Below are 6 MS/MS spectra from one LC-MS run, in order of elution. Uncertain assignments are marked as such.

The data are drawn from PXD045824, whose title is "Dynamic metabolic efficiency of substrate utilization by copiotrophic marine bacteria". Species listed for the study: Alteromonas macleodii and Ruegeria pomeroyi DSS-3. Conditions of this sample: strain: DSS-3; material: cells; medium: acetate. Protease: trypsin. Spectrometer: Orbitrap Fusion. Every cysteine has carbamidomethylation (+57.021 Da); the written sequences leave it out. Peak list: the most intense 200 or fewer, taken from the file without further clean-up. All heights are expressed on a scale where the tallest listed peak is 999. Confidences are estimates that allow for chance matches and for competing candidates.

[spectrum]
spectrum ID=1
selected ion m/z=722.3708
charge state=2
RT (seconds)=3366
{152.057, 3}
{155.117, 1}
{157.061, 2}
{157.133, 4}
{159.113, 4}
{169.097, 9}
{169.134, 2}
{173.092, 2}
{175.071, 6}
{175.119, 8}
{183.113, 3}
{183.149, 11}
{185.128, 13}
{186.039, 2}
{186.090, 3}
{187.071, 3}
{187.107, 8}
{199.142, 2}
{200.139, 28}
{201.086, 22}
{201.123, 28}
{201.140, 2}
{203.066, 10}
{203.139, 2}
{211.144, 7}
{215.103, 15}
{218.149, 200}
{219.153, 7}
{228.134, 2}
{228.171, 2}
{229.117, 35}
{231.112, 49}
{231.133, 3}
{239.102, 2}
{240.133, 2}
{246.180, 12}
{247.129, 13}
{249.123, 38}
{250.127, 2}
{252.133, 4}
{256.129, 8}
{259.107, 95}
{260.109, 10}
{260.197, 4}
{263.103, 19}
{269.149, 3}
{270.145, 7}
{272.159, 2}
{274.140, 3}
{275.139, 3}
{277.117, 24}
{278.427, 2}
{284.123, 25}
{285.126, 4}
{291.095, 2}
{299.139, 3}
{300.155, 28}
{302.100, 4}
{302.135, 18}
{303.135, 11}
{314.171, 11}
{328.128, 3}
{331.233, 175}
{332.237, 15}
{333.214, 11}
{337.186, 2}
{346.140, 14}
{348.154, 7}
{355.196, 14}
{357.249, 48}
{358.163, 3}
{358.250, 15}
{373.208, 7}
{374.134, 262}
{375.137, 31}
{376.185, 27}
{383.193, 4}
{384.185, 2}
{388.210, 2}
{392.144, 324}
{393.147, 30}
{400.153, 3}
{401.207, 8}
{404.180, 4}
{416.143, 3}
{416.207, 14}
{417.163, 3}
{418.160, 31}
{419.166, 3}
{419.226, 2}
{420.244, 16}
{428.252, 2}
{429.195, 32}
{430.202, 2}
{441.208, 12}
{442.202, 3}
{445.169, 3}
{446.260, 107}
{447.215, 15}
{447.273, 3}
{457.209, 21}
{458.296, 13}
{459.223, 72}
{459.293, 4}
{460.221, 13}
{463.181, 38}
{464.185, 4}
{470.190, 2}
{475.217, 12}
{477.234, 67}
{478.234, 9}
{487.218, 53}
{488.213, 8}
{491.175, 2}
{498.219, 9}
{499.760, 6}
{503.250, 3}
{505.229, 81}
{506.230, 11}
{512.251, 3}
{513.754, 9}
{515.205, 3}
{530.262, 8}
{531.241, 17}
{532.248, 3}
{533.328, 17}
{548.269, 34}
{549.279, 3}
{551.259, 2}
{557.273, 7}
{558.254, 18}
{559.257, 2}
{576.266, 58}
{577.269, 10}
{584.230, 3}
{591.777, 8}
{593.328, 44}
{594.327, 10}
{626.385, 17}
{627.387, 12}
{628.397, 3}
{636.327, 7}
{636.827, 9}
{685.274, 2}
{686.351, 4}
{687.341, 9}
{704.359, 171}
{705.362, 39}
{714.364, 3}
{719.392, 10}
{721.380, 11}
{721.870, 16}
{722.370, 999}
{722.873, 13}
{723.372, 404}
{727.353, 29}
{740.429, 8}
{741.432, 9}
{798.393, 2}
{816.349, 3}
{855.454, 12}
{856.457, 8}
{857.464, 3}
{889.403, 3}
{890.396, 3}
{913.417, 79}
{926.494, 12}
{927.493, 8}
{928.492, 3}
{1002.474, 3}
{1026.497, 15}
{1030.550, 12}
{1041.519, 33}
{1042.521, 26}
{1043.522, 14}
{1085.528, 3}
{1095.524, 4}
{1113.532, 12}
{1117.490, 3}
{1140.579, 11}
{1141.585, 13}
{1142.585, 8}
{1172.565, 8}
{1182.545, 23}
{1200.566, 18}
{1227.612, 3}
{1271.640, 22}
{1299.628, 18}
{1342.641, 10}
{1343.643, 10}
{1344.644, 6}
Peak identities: none
Sequence: unidentified

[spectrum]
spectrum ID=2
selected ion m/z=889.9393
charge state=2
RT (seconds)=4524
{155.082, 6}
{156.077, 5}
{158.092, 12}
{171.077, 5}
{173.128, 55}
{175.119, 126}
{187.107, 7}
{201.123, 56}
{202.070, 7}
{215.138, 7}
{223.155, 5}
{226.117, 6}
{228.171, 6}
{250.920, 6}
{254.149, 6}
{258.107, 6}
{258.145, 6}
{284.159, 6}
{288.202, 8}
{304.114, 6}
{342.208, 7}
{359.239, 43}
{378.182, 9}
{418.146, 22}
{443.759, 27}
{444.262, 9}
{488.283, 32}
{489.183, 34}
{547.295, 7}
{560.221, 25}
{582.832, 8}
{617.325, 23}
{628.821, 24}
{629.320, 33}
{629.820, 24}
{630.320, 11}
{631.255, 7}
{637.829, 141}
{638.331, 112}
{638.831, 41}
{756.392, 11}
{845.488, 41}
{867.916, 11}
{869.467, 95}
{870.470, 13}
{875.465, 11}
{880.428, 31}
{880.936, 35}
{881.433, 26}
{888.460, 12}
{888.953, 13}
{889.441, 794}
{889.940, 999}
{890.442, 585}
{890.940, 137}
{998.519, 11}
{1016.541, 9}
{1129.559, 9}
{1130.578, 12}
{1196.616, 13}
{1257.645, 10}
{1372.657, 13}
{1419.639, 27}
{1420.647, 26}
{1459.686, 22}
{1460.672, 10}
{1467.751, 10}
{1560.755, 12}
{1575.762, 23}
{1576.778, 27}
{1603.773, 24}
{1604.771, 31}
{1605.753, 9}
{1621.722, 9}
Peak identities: none
Sequence: unidentified
Seems to contain ions of: SLTSDQMELREEAIR, 2+, precursor 889.44. Ions: y(1) 175.12, b(2) 201.12, y(2) 288.20, y(3) 359.24, y(4) 488.28, y(5) 617.33, b(12) 1419.64, b(14) 1603.77

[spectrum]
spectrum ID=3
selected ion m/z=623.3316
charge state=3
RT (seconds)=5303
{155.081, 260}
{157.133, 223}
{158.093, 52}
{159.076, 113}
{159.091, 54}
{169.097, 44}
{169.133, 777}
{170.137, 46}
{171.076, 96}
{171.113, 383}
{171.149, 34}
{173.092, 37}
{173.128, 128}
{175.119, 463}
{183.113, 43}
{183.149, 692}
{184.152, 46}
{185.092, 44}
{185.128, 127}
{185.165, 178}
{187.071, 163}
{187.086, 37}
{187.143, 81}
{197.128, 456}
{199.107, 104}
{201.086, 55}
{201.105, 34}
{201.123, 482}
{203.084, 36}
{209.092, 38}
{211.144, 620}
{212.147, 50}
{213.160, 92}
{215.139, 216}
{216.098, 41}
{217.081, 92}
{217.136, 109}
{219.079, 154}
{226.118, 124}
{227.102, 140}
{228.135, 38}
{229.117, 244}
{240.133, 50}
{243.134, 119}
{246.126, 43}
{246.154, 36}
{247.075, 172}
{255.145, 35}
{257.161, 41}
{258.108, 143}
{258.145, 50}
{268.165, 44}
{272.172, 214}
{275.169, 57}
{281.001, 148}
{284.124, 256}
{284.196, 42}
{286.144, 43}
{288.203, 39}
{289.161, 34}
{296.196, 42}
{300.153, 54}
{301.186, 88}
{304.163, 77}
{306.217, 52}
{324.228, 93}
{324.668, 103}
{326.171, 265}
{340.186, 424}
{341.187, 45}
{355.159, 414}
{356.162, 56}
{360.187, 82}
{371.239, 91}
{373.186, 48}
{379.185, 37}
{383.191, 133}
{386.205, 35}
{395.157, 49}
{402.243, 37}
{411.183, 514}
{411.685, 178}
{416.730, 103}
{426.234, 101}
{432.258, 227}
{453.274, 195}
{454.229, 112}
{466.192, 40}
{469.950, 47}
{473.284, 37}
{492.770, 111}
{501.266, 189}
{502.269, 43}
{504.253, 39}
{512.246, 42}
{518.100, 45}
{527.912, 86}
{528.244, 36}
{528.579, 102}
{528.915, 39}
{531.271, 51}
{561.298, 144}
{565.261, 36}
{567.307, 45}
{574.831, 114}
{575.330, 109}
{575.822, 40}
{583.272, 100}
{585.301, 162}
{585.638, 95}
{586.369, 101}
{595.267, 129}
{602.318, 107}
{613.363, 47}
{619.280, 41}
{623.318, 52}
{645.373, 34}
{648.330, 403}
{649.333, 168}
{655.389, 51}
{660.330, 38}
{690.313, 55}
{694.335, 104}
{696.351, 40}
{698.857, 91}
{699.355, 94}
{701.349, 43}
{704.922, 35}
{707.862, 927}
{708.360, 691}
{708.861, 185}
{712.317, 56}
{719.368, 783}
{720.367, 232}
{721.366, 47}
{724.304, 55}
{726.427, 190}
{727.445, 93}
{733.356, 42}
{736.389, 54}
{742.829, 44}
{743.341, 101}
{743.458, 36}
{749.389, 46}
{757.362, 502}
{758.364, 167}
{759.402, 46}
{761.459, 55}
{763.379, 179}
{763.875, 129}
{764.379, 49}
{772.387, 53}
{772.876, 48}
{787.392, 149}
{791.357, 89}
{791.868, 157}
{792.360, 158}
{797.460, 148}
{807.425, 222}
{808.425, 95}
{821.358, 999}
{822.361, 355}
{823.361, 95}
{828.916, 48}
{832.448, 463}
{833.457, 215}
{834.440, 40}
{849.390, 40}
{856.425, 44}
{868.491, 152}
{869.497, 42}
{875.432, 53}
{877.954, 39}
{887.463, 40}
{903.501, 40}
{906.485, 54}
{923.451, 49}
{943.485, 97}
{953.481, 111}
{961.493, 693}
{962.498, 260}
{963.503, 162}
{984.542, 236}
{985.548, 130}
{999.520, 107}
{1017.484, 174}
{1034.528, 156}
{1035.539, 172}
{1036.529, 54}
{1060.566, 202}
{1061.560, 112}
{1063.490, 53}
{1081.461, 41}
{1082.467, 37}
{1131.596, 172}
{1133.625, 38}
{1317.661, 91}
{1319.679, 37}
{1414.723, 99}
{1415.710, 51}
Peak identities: none
Sequence: unidentified
Seems to contain ions of: LPLEPGEAVELASEKER, 3+, precursor 623.00. Ions: y(1) 175.12, b(2) 211.14, y(2) 304.16, b(3) 324.23, y(3) 432.26, b(4) 453.27, y(4) 561.30, y(5) 648.33, y(6) 719.37, b(7) 736.39, b(8) 807.43, y(7) 832.45, y(8) 961.49, b(10) 1035.54, y(9) 1060.57, y(10) 1131.60, y(12) 1317.66, y(13) 1414.72

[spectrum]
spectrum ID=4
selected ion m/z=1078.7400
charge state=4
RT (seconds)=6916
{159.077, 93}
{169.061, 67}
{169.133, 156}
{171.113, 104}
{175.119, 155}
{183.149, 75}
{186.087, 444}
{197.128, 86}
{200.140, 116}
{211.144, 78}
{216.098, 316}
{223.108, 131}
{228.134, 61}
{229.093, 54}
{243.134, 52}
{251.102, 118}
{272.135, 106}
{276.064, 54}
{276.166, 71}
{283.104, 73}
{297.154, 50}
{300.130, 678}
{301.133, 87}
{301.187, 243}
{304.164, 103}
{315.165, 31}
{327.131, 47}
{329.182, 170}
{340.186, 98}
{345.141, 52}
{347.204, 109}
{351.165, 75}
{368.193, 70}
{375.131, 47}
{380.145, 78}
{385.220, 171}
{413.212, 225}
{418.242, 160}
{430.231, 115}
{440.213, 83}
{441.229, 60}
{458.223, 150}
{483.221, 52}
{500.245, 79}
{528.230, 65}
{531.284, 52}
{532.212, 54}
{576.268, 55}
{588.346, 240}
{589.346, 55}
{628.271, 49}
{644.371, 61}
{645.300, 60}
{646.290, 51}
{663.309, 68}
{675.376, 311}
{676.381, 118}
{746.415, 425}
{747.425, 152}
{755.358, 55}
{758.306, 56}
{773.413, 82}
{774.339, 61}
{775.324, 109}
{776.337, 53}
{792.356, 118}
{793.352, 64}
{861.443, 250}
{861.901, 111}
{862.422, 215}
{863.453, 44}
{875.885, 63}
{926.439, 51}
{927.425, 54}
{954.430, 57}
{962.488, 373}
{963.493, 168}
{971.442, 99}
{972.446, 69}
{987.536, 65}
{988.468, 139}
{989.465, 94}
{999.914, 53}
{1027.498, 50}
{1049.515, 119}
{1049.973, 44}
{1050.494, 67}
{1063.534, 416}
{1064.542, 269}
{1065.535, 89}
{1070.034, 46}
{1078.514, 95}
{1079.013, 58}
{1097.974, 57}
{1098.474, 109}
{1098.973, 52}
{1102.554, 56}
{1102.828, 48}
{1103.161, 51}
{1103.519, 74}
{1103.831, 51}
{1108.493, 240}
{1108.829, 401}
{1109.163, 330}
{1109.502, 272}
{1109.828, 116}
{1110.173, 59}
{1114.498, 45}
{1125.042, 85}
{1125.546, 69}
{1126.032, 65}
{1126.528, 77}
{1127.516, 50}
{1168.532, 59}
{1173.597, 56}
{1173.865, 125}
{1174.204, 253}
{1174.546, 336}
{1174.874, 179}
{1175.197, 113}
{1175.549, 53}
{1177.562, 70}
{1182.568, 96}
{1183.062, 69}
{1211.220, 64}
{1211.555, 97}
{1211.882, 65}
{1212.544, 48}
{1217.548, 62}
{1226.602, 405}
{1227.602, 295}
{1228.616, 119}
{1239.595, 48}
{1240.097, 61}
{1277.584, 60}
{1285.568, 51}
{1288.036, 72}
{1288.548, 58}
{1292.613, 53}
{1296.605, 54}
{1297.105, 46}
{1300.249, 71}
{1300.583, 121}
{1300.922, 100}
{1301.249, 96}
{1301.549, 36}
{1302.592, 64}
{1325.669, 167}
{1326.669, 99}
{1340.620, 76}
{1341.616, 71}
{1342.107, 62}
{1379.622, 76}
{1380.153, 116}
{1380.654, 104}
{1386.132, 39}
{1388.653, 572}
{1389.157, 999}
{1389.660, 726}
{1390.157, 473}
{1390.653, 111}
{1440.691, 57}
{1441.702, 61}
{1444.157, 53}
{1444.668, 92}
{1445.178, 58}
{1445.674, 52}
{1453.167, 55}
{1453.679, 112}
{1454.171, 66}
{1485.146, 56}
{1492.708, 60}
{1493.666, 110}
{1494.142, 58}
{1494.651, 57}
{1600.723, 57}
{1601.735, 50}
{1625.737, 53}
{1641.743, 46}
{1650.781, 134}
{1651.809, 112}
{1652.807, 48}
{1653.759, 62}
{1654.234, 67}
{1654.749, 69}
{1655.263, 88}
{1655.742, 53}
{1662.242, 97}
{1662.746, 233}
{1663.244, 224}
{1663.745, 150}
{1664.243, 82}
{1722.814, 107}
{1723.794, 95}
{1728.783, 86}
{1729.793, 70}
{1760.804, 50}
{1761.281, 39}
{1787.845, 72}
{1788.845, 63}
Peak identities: none
Sequence: no confident match
Seems to contain ions of: SAGLEPSDLDYINAHGTSTMADTIELGAVER, 3+, precursor 1078.51. Ions: b(2) 159.08, y(1) 175.12, b(3) 216.10, y(2) 304.16, b(4) 329.18, b(5) 458.22, y(6) 644.37, y(7) 773.41

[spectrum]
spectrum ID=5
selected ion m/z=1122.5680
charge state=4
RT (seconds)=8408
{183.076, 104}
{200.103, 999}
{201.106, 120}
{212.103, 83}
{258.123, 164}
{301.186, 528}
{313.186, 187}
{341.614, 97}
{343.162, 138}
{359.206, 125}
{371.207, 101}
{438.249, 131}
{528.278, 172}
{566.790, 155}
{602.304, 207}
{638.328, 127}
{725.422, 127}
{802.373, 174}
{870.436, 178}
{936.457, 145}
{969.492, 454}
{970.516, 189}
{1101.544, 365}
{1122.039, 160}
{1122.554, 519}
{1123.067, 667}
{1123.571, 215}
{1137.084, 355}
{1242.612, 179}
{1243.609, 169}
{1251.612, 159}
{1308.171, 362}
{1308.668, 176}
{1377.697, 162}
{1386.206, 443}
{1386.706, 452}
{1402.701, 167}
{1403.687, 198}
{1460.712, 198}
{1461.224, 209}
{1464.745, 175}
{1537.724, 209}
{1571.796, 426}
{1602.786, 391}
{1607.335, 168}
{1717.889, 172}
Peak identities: none
Sequence: unassigned

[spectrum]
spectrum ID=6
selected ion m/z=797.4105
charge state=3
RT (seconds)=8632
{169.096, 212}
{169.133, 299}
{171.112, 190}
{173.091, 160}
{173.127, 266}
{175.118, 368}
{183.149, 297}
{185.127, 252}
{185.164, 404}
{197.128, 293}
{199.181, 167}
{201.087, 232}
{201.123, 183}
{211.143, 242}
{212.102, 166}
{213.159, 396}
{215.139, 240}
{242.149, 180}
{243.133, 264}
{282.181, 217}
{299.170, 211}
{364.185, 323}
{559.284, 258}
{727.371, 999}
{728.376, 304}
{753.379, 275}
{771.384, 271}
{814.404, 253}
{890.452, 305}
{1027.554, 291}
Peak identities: none
Sequence: not identified